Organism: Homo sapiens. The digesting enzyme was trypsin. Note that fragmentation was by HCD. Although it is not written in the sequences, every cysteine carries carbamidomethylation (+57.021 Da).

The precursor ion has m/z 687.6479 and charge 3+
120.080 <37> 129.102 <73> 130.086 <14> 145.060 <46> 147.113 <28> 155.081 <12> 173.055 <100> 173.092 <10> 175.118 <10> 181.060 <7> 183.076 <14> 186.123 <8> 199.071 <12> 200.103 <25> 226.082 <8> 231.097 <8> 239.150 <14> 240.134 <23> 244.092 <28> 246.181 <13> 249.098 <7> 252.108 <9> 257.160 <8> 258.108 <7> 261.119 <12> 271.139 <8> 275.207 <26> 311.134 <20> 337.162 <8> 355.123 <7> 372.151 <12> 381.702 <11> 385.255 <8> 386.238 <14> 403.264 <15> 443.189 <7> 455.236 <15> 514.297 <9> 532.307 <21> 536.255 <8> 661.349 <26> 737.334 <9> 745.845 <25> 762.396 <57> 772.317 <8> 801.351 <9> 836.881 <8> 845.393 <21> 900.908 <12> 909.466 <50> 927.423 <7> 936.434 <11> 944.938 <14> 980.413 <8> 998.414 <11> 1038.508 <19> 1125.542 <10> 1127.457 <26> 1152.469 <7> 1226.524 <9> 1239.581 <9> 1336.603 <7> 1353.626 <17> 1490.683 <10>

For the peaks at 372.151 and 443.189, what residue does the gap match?
Gap 71.038: alanine (A), residue mass 71.037.

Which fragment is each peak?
{"147.113": "y1", "275.207": "y2", "403.264": "y3", "532.307": "y4", "661.349": "y5", "762.396": "y6", "381.702": "y6++", "909.466": "y7", "455.236": "y7++", "1038.508": "y8", "1125.542": "y9", "1239.581": "y10", "1353.626": "y11", "1490.683": "y12", "745.845": "y12++", "845.393": "y14++", "944.938": "y16++", "173.055": "b1", "244.092": "b2", "372.151": "b3", "443.189": "b4", "1152.469": "b10", "129.102": "y1-H2O", "130.086": "y1-NH3", "385.255": "y3-H2O", "386.238": "y3-NH3", "514.297": "y4-H2O", "1336.603": "y11-NH3", "737.334": "y12-NH3++", "836.881": "y14-NH3++", "900.908": "y15-NH3++", "936.434": "y16-NH3++", "226.082": "b2-H2O", "355.123": "b3-NH3", "145.060": "a1", "200.103": "int AQ", "231.097": "int TE", "252.108": "int HN", "257.160": "int QK", "258.108": "int EQ", "271.139": "int AQA", "337.162": "int AQH", "120.080": "Imm-F"}

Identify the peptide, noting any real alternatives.
[Carbamyl]-EAQAQHNNSEFTEEQKK
Est. probability: 99%
Other contenders: n/a

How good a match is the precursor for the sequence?
Referenced to the computed m/z of 687.6471, the error is +1.1 ppm.

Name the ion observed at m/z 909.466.
The ion at m/z 909.466 is y7, corresponding to the last 7 residues (FTEEQKK), charge 1+.

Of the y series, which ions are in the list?
y1, y2, y3, y4, y5, y6, y7, y8, y9, y10, y11, y12, y14 and y16.

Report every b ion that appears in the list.
b1, b2, b3, b4 and b10.